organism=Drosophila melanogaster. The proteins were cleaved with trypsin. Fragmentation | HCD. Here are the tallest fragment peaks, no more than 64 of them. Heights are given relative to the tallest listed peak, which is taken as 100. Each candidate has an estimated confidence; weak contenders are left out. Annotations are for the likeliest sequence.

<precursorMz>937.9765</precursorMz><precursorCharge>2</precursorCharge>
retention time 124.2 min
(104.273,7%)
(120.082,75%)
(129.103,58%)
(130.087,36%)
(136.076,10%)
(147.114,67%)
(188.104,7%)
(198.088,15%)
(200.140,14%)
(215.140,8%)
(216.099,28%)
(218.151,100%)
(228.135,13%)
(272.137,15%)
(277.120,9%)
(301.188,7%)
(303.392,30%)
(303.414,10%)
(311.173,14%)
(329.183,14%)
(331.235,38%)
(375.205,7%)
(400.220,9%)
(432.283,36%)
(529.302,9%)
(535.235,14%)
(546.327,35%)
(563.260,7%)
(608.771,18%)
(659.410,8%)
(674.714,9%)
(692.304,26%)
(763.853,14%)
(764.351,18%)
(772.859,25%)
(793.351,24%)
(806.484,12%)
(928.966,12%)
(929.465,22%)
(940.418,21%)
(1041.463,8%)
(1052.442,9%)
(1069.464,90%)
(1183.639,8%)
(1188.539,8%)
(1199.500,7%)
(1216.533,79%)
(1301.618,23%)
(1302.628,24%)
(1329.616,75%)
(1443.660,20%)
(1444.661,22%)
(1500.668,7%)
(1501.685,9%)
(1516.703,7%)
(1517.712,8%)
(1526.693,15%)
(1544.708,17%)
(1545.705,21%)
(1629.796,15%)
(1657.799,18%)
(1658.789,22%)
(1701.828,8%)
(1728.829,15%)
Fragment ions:
- y_1 +K, 147.11
- y_2 +A, 218.15
- y_3 +L, 331.24
- y_4 +T, 432.28
- y_5 +N, 546.33
- y_6 +I, 659.41
- y_7 +F, 806.48
- y_10 +TFE, 1183.64
- b_2 +RD, 272.14
- b_4 +YQ, 563.26
- b_5 +E, 692.30
- b_6 +T, 793.35
- b_7 +F, 940.42
- b_8 +E, 1069.46
- b_8(2+), 535.24
- b_9 +F, 1216.53
- b_9(2+), 608.77
- b_10 +I, 1329.62
- b_11 +N, 1443.66
- b_12 +T, 1544.71
- b_12(2+), 772.86
- b_13 +L, 1657.80
- b_14 +A, 1728.83
- y_1-H2O, 129.10
- y_1-NH3, 130.09
- y_2-H2O, 200.14
- y_5-NH3, 529.30
- b_8-NH3, 1052.44
- b_9-NH3, 1199.50
- b_12-H2O, 1526.69
- b_12-H2O(2+), 763.85
- b_12-NH3(2+), 764.35
- a_8, 1041.46
- a_9, 1188.54
- a_10, 1301.62
- a_13, 1629.80
- precursor-H2O(2+), 928.97
- precursor-NH3(2+), 929.47
- internal-NT-CO, 188.10
- internal-NT-H2O, 198.09
- internal-TL, 215.14
- internal-NT, 216.10
- internal-IN, 228.14
- internal-FE, 277.12
- internal-INT-H2O, 311.17
- internal-INT, 329.18
- internal-FIN, 375.21
- internal-NTLA, 400.22
- Imm-F, 120.08
- Imm-Y, 136.08
- a_10+i, 1302.63
- b_11+i, 1444.66
- b_12+i, 1545.71
- b_13+i, 1658.79
Interpretation: RDYQETFEFINTLAK
Match probability: 99%
Calculated monoisotopic mass: 1873.9210 Da
Mass error: +9.3 ppm
Matched intensity: 93%
Bond coverage: 12 of 14
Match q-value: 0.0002